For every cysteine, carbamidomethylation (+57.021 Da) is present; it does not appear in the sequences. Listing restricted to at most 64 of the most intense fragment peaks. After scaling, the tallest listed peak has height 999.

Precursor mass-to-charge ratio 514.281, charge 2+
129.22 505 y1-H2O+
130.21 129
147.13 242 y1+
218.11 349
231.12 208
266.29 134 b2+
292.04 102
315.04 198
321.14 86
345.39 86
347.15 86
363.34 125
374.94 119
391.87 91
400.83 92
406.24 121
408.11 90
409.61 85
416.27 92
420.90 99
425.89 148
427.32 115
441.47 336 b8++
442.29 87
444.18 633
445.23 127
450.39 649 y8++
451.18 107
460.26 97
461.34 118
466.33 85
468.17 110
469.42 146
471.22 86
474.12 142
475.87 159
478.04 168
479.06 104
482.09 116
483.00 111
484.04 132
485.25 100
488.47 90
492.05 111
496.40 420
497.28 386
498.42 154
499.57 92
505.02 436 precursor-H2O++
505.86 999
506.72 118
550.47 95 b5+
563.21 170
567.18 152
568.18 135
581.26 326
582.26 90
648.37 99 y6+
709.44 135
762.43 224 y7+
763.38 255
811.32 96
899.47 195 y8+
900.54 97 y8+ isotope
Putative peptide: KHNLGHGHK
Assignment confidence: 98%
Mods: none
Chemical formula: C44H70N18O11
Intensity explained: 26%
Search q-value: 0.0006
Source protein: Kininogen-1 (KNG1, P01042)
Organism: Homo sapiens
Residues whose order the peaks leave open: L4-G5, H6-H8

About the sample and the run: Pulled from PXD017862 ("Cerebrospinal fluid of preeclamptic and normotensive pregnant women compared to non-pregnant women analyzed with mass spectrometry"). The sample material stems from Homo sapiens. The study asks whether pregnancy-related proteins in cerebrospinal fluid are associated with preeclampsia. CSF collected at spinal anesthesia from preeclamptic women, normotensive pregnant women and non-pregnant women was compared by label-free proteomics. Sample conditions: material: cerebrospinal fluid. Enzyme: trypsin. MS used: Orbitrap Fusion Lumos. Fragment tolerance: 0.5 m/z.